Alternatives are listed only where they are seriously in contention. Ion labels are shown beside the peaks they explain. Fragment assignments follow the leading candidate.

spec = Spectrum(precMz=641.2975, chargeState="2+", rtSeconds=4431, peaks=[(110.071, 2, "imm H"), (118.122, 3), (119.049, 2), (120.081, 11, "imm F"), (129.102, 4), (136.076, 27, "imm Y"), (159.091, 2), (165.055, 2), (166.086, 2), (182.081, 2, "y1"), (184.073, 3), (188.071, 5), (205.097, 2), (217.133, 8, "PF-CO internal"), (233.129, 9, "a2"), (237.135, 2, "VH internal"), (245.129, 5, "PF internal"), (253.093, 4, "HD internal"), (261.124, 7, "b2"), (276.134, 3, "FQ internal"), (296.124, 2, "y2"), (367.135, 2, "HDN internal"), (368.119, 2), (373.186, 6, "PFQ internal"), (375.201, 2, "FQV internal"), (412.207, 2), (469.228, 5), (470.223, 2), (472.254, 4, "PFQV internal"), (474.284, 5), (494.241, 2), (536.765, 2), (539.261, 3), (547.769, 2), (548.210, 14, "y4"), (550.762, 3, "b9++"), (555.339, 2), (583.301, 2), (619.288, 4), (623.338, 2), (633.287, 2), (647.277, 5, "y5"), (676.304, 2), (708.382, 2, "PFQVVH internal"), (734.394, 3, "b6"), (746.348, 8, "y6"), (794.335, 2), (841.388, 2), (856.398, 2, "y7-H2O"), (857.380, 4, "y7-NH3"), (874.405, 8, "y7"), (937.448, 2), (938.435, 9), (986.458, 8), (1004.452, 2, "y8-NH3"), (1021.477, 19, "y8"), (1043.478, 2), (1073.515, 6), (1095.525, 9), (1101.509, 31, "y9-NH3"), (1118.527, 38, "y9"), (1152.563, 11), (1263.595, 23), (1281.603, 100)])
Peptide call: YPFQVVHDNY (near certain)
PTMs: none | Molecular formula: C61H80N14O17 | Backbone bonds with an ion: 8 of 9 | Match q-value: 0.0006 | From protein: Tyrosine-protein kinase ITK/TSK (ITK, Q08881) | Location: 78-87 | Species: Homo sapiens | Observed mass: 1280.580 Da | Order taken from the database: H7-D8

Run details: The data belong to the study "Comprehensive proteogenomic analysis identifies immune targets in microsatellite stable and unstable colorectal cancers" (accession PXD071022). This one is from Homo sapiens. Frozen tumour tissue was homogenised and lysed in CHAPS. MHC I complexes were immunoprecipitated with W6/32, eluted with acid and peptides desalted on C18 stage tips. Runs used a nanoLC Aurora 25 cm C18 column with a 106 min gradient on an Orbitrap Ascend in DDA mode. Experimental condition: material: primary tumor tissue (sigmoid colon); clinical group: colon adenocarcinoma; extract: HLA class I peptides (W6/32 immunoprecipitation). The peptides under study were measured in the absence of a protease digestion step. Spectra from Orbitrap Ascend.